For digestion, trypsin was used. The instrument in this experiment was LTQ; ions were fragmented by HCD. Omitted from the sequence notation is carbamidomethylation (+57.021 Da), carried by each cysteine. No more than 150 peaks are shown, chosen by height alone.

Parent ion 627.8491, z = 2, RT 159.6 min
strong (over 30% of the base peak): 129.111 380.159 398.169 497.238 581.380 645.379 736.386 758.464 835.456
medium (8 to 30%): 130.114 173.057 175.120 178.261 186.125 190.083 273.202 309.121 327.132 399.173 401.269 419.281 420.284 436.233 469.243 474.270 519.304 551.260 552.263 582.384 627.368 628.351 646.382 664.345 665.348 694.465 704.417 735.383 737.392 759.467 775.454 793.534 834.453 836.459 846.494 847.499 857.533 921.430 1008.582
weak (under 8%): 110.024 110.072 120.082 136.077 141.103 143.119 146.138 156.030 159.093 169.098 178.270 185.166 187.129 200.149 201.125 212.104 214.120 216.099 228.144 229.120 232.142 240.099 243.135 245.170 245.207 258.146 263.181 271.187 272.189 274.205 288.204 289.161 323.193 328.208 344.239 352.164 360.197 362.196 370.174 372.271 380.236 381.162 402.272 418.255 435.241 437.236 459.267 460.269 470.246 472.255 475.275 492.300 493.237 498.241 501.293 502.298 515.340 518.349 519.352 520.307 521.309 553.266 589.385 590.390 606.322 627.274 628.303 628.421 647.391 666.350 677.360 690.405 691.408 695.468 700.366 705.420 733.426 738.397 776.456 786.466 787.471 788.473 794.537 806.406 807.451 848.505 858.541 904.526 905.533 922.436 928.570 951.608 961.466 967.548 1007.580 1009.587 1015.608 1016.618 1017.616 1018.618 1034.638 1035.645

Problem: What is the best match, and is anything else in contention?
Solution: (pyro)-QQSAVIPLLM(ox)R
How sure: 99%
Also possible: none in contention

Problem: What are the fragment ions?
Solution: 645.38 [y5], 398.17 [b4], 581.38 [y5-CH4SO], 758.46 [y6], 380.16 [b4-H2O], 497.24 [b5], 694.47 [y6-CH4SO], 646.38 [y5 iso1], 327.13 [b3], 309.12 [b3-H2O], 857.53 [y7], 469.24 [a5], 582.38 [y5-CH4SO iso1], 793.53 [y7-CH4SO], 759.47 [y6 iso1], 175.12 [y1], 399.17 [b4 iso1], 240.10 [b2], 370.17 [a4], 695.47 [y6-CH4SO iso1], 858.54 [y7 iso1], 323.19 [y5++], 647.39 [y5 iso2], 498.24 [b5 iso1], 381.16 [b4-H2O iso1], 258.15 [SAV internal], 794.54 [y7-CH4SO iso1], 928.57 [y8], 1016.62 [y9 iso1], 951.61 [y9-CH4SO], 1015.61 [y9], 1017.62 [y9 iso2], 212.10 [a2], 470.25 [a5 iso1], 435.24 [y3]

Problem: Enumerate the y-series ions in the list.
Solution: y1, y3, y5, y6, y7, y8 and y9.

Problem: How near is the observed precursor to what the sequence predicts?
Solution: Referenced to the computed m/z of 627.8474, the error is +2.8 ppm.

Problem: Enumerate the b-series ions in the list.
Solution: b2, b3, b4 and b5.

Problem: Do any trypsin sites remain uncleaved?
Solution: No.